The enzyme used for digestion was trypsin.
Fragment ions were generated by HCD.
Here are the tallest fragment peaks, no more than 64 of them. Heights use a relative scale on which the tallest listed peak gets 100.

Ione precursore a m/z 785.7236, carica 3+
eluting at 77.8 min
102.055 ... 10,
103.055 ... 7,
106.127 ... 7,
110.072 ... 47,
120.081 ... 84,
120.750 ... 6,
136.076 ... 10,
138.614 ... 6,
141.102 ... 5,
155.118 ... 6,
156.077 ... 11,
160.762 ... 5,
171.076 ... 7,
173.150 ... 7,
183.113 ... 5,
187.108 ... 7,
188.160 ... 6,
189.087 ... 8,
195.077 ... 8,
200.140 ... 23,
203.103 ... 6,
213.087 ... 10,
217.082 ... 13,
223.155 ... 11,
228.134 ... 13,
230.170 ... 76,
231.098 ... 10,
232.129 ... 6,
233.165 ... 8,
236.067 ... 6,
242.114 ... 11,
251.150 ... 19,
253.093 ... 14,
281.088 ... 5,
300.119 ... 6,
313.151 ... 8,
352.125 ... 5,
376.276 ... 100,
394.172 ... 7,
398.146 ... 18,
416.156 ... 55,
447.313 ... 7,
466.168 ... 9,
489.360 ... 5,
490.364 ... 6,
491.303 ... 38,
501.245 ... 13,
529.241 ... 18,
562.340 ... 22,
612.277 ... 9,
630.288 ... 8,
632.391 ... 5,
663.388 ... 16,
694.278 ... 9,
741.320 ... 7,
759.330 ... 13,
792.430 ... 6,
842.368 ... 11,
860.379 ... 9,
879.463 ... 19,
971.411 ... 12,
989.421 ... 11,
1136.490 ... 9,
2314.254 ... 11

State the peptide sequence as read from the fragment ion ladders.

A precursor at m/z 785.7236 with charge 3+ means a neutral mass of 2354.149 Da.

Series: y; read from: C-terminus; start: water plus a proton (19.018):
y1 376.276: +357.258 = K(+229.16)
y2 491.303: +115.027 = D
y3 562.340: +71.037 = A
y4 663.388: +101.048 = T
y5 792.430: +129.042 = E
y6 879.463: +87.033 = S
MH+ - last y ion: 1475.69 = an unresolved gap

We read the b series from the N-terminus, starting from a proton (1.007):
b(n) 416.156: +415.149 = an unresolved gap
b(n) 529.241: +113.085 = L/I
b(n) 630.288: +101.047 = T
b(n) 759.330: +129.042 = E
b(n) 860.379: +101.049 = T
b(n) 989.421: +129.042 = E
b(n) 1136.490: +147.069 = F

Across the two ladders, b 1136.490 to the complement of y 879.463: 340.21 = an unresolved gap

Partial sequence: <415.149>LTETEF<340.21>SETADK(+229.16). L is written for L/I.

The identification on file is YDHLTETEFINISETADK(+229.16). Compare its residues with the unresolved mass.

The gap of 415.149 is YDH, calculated 415.149.
The gap of 340.21 is INI, calculated 340.211.
Peptide mass: 2354.148 Da (calculated).

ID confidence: firm, 99%
Fragment annotation: 376.276 is y(1), 491.303 is y(2), 562.340 is y(3), 663.388 is y(4), 792.430 is y(5), 879.463 is y(6), 416.156 is b(3), 529.241 is b(4), 630.288 is b(5), 759.330 is b(6), 860.379 is b(7), 989.421 is b(8), 1136.490 is b(9), 398.146 is b(3)-H2O, 612.277 is b(5)-H2O, 741.320 is b(6)-H2O, 842.368 is b(7)-H2O, 971.411 is b(8)-H2O, 501.245 is a(4), 189.087 is int(SE-CO), 200.140 is int(IN-CO), 203.103 is int(TE-CO), 213.087 is int(TE-H2O), 217.082 is int(SE), 223.155 is int(HL-CO), 228.134 is int(IN), 231.098 is int(TE), 251.150 is int(HL), 253.093 is int(DH), 102.055 is imm(E), 110.072 is imm(H), 120.081 is imm(F), 136.076 is imm(Y), 230.170 is tag ion